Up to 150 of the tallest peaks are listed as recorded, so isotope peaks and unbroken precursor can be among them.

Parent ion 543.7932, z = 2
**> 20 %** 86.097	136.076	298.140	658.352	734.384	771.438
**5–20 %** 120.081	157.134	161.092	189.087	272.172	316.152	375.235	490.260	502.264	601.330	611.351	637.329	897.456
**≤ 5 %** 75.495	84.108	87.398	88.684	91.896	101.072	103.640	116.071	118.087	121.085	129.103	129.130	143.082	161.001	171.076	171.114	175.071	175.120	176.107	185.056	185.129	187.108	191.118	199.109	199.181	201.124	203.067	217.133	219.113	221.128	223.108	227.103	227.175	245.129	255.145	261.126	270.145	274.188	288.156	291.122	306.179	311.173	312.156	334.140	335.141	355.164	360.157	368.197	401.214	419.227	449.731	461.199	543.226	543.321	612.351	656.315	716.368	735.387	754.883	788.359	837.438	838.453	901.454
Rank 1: DSIIGVTEPR [99%]
Modified residues: none
Formula: C46H79N13O17
Mass error: +0.1 ppm
Explained intensity: 45%
Backbone bonds with an ion: 8 of 9
Species: Homo sapiens
Precursor neutral mass: 1085.572 Da
Residues whose order the peaks leave open: D1-S2
Interpreted peaks: 658.352 [y6], 86.097 [L/I immonium], 771.438 [y7], 298.140 [b3-H2O], 272.172 [y2], 502.264 [y4], 316.152 [b3], 601.330 [y5], 255.145 [y2-NH3], 203.067 [b2], 227.103 [int EP], 175.120 [y1], 199.109 [int EP-CO], 199.181 [int II-CO], 288.156 [a3], 185.056 [b2-H2O], 227.175 [int II], 171.114 [int IG], 401.214 [y3], 201.124 [int SI], 175.071 [a2]

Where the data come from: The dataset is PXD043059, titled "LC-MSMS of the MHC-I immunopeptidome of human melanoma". Source species: Homo sapiens. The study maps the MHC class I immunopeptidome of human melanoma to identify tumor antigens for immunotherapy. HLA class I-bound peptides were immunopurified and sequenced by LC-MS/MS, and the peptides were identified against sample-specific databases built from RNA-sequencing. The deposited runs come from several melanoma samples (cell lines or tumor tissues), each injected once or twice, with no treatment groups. Sample details: extract: MHC class I immunoprecipitated peptides. Note that the peptides were measured with no protease digestion. The mass spectrometer was orbitrap.